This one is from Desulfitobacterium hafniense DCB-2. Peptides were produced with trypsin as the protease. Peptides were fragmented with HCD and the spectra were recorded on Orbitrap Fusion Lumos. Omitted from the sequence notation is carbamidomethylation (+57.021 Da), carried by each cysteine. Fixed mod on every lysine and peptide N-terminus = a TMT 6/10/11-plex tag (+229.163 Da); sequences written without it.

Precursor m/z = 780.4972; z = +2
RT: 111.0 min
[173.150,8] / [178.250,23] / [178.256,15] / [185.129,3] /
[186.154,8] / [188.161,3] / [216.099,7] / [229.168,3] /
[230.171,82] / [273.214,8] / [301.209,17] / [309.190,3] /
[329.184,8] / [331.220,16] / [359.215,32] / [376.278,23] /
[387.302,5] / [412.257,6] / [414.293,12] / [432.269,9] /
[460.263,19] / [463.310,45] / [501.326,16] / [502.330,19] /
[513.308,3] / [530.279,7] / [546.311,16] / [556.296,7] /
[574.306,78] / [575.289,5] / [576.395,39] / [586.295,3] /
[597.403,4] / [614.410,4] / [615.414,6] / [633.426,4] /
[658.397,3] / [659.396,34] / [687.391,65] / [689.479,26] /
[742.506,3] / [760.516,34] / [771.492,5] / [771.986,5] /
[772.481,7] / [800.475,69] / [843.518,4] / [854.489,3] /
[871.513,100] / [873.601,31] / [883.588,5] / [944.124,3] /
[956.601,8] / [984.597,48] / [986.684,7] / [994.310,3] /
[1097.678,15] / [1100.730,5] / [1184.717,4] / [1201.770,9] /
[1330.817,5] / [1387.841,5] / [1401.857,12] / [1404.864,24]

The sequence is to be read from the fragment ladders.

Neutral precursor mass: 1558.980 Da, from m/z 780.4972 at charge 2+.

From a start of water plus a proton (19.018), the y ions read from the C-terminal end:
y1 376.278: +357.260 = K(+229.16)
y2 463.310: +87.032 = S
y3 576.395: +113.085 = L/I
y4 689.479: +113.084 = L/I
y5 760.516: +71.037 = A
y6 873.601: +113.085 = L/I
y7 986.684: +113.083 = L/I
y8 1100.730: +114.046 = N
y9 1201.770: +101.040 = T
Step from the final y ion to the whole peptide (MH+): 358.22 = E with the terminal +229.16

b series read N-terminus first; origin at a proton (1.007):
b1 359.215: +358.208 = E with the terminal +229.16
b2 460.263: +101.048 = T
b3 574.306: +114.043 = N
b4 687.391: +113.085 = L/I
b5 800.475: +113.084 = L/I
b6 871.513: +71.038 = A
b7 984.597: +113.084 = L/I
b8 1097.678: +113.081 = L/I
b9 1184.717: +87.039 = S
Difference between MH+ less water and the last b ion: 357.26 = K(+229.16)

The peptide in the match is ETNILAIISK, at 1558.970 Da by calculation. The masses do not tell L from I, so that choice is not read from the ladders.

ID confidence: near certain
Matched peaks:
b6 871.51
intact tag 230.17
b3 574.31
b5 800.48
b4 687.39
b7 984.60
y2 463.31
y3 576.40
y5 760.52
a4 659.40
b1 359.22
y6 873.60
y4 689.48
y1 376.28
b2 460.26
a1 331.22
a3 546.31
b8 1097.68
y9 1201.77
a2 432.27
internal TNI 329.18
a7 956.60
b3-H2O 556.30
y7 986.68
a5 772.48
internal TN 216.10
internal NILA 412.26
p-NH3^2 771.99
p-H2O^2 771.49
y8 1100.73
b9 1184.72
a6 843.52
y5-H2O 742.51
internal LA 185.13
b6-NH3 854.49